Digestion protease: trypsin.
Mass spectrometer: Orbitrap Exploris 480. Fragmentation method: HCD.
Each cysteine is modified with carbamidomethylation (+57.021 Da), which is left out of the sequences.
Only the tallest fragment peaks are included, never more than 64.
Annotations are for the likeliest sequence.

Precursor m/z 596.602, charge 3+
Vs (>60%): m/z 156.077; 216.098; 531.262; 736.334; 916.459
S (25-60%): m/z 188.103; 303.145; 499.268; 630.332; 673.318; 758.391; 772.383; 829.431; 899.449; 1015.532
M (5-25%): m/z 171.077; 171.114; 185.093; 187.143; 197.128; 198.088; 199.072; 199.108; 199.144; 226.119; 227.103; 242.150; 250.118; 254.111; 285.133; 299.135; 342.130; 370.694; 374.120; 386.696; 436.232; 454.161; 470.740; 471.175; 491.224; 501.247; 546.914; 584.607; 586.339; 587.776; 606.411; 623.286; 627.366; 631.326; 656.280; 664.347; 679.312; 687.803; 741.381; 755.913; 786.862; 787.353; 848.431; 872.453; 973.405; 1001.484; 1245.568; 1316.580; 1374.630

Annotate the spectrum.
y1 156.077
y2 303.145
y4 499.268
y5 627.366
y7 872.453
y8 1001.484
y8(2+) 501.247
y10 1245.568
y10(2+) 623.286
y11(2+) 687.803
y12(2+) 736.334
y12(3+) 491.224
y13(2+) 786.862
b2 216.098
y2-18 285.133
b2-18 198.088
b2-17 199.072
b3-18 299.135
a2 188.103
int. PED 342.130
int. EDE 374.120
int. PEDE 471.175

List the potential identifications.
NTTPEDEEMNKPVFH
How sure: very strong